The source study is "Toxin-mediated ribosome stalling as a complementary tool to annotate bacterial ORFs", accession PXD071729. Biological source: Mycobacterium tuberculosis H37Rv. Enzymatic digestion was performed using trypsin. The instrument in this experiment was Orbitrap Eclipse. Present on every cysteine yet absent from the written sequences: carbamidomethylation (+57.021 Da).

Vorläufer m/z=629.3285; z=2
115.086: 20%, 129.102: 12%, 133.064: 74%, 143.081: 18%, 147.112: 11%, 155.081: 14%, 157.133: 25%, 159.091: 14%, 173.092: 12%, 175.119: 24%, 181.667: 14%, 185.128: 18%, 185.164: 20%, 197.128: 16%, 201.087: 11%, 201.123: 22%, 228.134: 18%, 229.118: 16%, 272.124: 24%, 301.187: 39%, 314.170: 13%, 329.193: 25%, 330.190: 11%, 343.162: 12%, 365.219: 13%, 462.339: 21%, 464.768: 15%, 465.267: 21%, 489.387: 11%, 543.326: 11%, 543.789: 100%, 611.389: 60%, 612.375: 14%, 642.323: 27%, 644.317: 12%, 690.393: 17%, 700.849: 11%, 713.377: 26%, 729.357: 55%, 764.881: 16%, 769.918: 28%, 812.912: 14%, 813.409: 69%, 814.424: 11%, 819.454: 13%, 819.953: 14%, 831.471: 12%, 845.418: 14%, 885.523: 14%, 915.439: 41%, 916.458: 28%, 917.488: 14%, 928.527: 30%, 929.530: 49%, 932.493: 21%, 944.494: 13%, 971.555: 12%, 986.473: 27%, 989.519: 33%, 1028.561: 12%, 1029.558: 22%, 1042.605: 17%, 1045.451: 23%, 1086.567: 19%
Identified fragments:
m/z 147.112: y1
m/z 301.187: y3
m/z 845.418: y8
m/z 944.494: y9
m/z 185.128: b2
m/z 314.170: b3
m/z 129.102: y1-H2O
m/z 157.133: a2
Candidates:
1. ALEVLDNAMPGK, probable, 90%
Chemical formula: C54H92N14O18S
Theoretical neutral mass: 1256.6435 Da
Precursor mass error: -0.8 ppm
Matched intensity: 10%
Cleavages seen: 5 of 11
Protein: Ribonuclease 3 (rnc, P9WH03)
Observed mass: 1256.642 Da